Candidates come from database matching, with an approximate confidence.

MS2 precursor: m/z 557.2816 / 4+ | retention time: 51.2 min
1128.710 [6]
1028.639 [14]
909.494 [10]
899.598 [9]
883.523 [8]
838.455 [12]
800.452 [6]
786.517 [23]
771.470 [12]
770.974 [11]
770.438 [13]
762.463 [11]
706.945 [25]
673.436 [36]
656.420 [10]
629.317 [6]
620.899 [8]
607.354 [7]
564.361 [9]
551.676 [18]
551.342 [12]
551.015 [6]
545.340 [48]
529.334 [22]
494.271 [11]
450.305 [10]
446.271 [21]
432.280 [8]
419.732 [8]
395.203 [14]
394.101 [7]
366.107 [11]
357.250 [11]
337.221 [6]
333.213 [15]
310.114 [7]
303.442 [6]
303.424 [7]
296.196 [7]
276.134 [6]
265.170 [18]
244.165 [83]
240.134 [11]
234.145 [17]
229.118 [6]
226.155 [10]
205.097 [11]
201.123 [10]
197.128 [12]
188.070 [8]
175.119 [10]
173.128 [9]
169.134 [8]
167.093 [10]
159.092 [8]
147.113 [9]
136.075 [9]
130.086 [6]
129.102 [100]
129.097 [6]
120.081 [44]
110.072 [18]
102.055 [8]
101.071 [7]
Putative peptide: [Carbamidomethyl]-SLHVLDTFDGHFDGVPVVSK (tentative, 50%) / SLH[Carbamidomethyl]VLDTFDGHFDGVPVVSK (tentative, 40%)
Ions assigned, taking the likeliest candidate:
y1-H2O 129.102
imm. F 120.081
y5 529.334
y5 2+ 265.170
imm. H 110.072
y2 234.145
y3 333.213
b3 395.203
b2-H2O 240.134
b4 494.271
y1 147.113
y4 432.280
int(VPV) 296.196
int(DGH) 310.114
b5 607.354
y1-NH3 130.086
y8 800.452

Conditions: The peptides come from proteins digested with trypsin. Instrument used: Q Exactive HF-X.